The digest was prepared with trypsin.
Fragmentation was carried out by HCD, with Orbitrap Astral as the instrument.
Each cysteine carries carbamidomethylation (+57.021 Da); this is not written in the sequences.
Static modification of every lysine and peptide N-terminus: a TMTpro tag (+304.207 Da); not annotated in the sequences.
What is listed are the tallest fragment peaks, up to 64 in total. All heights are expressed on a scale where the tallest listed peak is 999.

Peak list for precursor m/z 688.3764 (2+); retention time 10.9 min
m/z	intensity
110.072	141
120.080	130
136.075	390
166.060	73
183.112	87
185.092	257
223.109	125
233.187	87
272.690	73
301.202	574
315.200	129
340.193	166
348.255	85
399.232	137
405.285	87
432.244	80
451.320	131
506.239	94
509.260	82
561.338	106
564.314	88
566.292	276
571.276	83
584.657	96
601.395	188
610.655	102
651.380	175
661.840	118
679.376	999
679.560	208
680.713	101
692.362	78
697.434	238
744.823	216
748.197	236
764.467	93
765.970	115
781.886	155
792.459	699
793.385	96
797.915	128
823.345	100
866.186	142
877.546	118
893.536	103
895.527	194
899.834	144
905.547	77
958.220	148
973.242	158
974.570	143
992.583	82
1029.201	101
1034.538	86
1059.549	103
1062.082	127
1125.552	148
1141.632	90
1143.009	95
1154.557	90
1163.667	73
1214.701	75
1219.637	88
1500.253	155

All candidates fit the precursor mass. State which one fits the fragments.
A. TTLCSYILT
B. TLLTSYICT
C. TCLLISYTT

Answer: C

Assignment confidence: 0.95
Labelled peaks:
m/z 566.292: b(2)
m/z 679.376: b(3)
m/z 792.459: b(4)
m/z 905.547: b(5)
m/z 992.583: b(6)
m/z 974.570: b(6)-H2O
m/z 651.380: a(3)
m/z 764.467: a(4)
m/z 877.546: a(5)
m/z 136.075: immonium Y